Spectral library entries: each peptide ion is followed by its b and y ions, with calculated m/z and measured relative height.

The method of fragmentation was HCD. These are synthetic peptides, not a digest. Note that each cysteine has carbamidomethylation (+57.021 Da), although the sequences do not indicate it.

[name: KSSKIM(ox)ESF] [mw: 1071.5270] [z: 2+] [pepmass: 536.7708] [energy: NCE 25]
m/e,Int.,Annotation
166.086,23,y1
216.134,9,b2
253.118,30,y2
303.166,4,b3
346.194,2,b6 2+
382.161,6,y3
410.715,22,b7 2+
431.261,10,b4
454.231,100,b8 2+
529.196,17,y4
544.345,17,b5
642.280,6,y5
691.381,12,b6
770.375,3,y6
820.423,16,b7
857.407,23,y7
907.455,10,b8
944.439,80,y8

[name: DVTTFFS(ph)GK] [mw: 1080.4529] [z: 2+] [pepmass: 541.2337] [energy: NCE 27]
m/e,Int.,Annotation
147.113,22,y1
215.103,65,b2
316.150,11,b3
371.133,6,y3
665.269,34,y5
766.317,38,y6
867.365,100,y7

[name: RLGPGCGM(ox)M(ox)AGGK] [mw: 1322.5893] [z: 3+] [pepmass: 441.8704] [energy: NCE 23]
m/e,Int.,Annotation
147.113,4,y1
204.134,8,y2
241.148,22,b5 2+
261.156,23,y3
270.192,16,b2
313.635,12,y6 2+
321.163,19,b6 2+
327.214,42,b3
332.193,20,y4
342.146,36,y7 2+
349.674,17,b7 2+
422.162,44,y8 2+
423.191,24,b8 2+
479.228,38,y5
481.288,79,b5
496.709,18,b9 2+
499.199,15,y10 2+
527.709,12,y11 2+
532.228,11,b10 2+
560.738,6,b11 2+
626.264,26,y6
641.319,27,b6
683.285,100,y7
698.340,20,b7
843.316,11,y8
845.376,3,b8
900.337,8,y9

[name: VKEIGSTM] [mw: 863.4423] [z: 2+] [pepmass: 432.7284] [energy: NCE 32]
m/e,Int.,Annotation
150.058,100,y1
228.171,15,b2
251.106,33,y2
338.138,2,y3
357.213,18,b3
470.297,5,b4
508.244,3,y5
527.319,4,b5
614.351,7,b6
715.398,5,b7
765.381,13,y7

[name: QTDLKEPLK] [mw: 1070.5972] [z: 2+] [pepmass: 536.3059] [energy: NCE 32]
m/e,Int.,Annotation
147.113,85,y1
230.114,19,b2
260.197,22,y2
345.140,12,b3
357.250,100,y3
364.239,21,y6 2+
421.753,13,y7 2+
458.225,5,b4
463.253,6,b8 2+
472.277,10,y8 2+
486.292,21,y4
614.387,49,y5
715.362,10,b6
727.471,25,y6
842.498,47,y7
925.499,9,b8
943.546,27,y8

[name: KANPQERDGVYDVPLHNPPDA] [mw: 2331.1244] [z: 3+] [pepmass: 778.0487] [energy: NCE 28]
m/e,Int.,Annotation
200.139,2,b2
302.135,16,y3
314.182,5,b3
399.187,100,y4
430.717,2,y8 2+
470.236,3,b8 2+
513.230,9,y5
548.281,3,b10 2+
629.812,2,b11 2+
650.289,3,y6
687.326,17,b12 2+
736.860,12,b13 2+
785.386,5,b14 2+
841.928,12,b15 2+
860.426,8,y8
910.458,20,b16 2+
939.464,2,b8
959.495,6,y9
967.479,53,b17 2+
1009.982,7,y18 2+
1016.006,3,b18 2+
1067.003,6,y19 2+
1102.522,6,y20 2+
1237.585,2,y11

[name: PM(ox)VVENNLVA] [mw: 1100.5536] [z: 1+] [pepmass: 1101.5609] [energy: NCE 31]
m/e,Int.,Annotation
245.095,80,b2
344.164,100,b3
443.232,74,b4
572.275,41,b5
686.318,29,b6
800.361,37,b7
913.445,32,b8
1012.513,9,b9

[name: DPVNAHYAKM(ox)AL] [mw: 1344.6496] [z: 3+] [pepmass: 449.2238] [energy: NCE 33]
m/e,Int.,Annotation
132.102,91,y1
203.139,56,y2
213.087,100,b2
312.155,19,b3
317.651,7,b6 2+
350.174,37,y3
356.689,11,y6 2+
425.218,85,y7 2+
426.198,15,b4
460.737,43,y8 2+
478.269,30,y4
497.235,11,b5
498.749,2,b9 2+
517.758,74,y9 2+
549.307,43,y5
567.292,87,y10 2+
615.819,11,y11 2+
634.294,6,b6
712.370,37,y6
849.429,11,y7
868.395,2,b8
920.466,6,y8
1034.509,2,y9

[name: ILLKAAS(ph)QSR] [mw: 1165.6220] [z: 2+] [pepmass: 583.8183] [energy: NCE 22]
m/e,Int.,Annotation
175.119,22,y1
227.175,67,b2
262.151,15,y2
340.259,33,b3
390.210,19,y3
414.192,24,y7 2+
468.354,22,b4
470.734,100,y8 2+
527.276,16,y9 2+
539.392,38,b5
557.208,28,y4
610.429,32,b6
628.245,43,y5
699.282,91,y6
827.377,44,y7
940.461,33,y8

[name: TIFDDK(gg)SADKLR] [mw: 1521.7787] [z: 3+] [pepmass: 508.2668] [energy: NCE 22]
m/e,Int.,Annotation
215.139,14,b2
466.270,2,y7 2+
523.783,3,y8 2+
581.297,7,y9 2+
654.831,100,y10 2+
711.373,2,y11 2+

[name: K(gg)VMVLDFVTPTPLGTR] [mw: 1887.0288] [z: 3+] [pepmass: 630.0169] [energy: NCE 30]
m/e,Int.,Annotation
175.119,2,y1
272.166,9,y5 2+
322.690,3,y6 2+
333.188,3,y3
342.214,5,b2
371.216,18,y7 2+
400.720,2,b6 2+
421.740,17,y8 2+
446.272,2,y4
473.254,4,b3
474.255,4,b7 2+
523.789,2,b8 2+
543.325,34,y5
572.322,6,b4
574.313,12,b9 2+
644.373,8,y6
685.407,5,b5
741.425,100,y7
800.433,27,b6
842.473,39,y8
941.541,4,y9
947.502,38,b7
1046.570,10,b8
1147.618,4,b9

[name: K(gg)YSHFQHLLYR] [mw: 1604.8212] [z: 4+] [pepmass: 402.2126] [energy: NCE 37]
m/e,Int.,Annotation
136.074,49,imm Y
175.119,63,y1
277.161,3,y6 3+
338.182,52,y2
348.167,2,b7 3+
351.208,13,y5 2+
371.870,6,y8 3+
400.881,3,y9 3+
451.266,100,y3
455.235,3,y10 3+
488.772,7,y7 2+
493.241,3,b3
557.301,19,y8 2+
564.350,71,y4
600.817,14,y9 2+
682.349,7,y10 2+
701.409,54,y5
829.468,34,y6
976.536,45,y7
1113.595,2,y8